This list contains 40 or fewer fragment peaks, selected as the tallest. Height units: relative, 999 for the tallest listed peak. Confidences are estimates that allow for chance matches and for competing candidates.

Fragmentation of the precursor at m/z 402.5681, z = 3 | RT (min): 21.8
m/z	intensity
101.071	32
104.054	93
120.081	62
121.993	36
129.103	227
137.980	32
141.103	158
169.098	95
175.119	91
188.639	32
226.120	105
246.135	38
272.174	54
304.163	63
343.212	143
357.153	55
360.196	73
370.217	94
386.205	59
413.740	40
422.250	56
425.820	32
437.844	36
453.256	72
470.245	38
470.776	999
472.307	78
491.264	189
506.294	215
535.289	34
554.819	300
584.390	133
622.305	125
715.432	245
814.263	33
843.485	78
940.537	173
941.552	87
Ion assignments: 470.78 = y8^2, 554.82 = y10^2, 715.43 = y6, 506.29 = y9^2, 491.26 = b5, 940.54 = y8, 141.10 = int(PA-CO), 343.21 = y3, 584.39 = y5, 622.31 = b6, 226.12 = int(PQ), 169.10 = int(PA), 370.22 = y10^3, 104.05 = immonium M, 175.12 = y1, 843.49 = y7, 422.25 = y7^2, 272.17 = y2, 413.74 = y7-NH3^2, 470.25 = int(PQMI), 101.07 = immonium Q
Likeliest peptide: PPAPQMIKAPR
Estimated confidence: very strong, 99%
Modified residues: none | Molecular formula: C54H92N16O13S | Protein: Dissimilatory sulfite reductase alpha subunit (SAMN02745219_00872, A0A1M6D9M2) | Precursor neutral mass: 1204.682 Da | Termini: one end was not made by the enzyme

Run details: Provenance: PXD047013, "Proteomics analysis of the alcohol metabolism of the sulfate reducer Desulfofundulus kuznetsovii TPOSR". The sample derives from Desulfofundulus sp. TPOSR. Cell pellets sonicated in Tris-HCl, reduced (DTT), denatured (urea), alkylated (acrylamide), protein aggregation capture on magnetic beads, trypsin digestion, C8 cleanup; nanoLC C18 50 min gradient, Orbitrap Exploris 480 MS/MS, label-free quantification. Recorded for this sample: strain: TPOSR (DSM 110707); genome: GCF_011393055.1; material: cells; treatment: methanol (20 mM) as electron donor; time: mid-exponential phase. Proteins were subjected to digestion with trypsin. Acquired on Orbitrap Exploris 480 with HCD.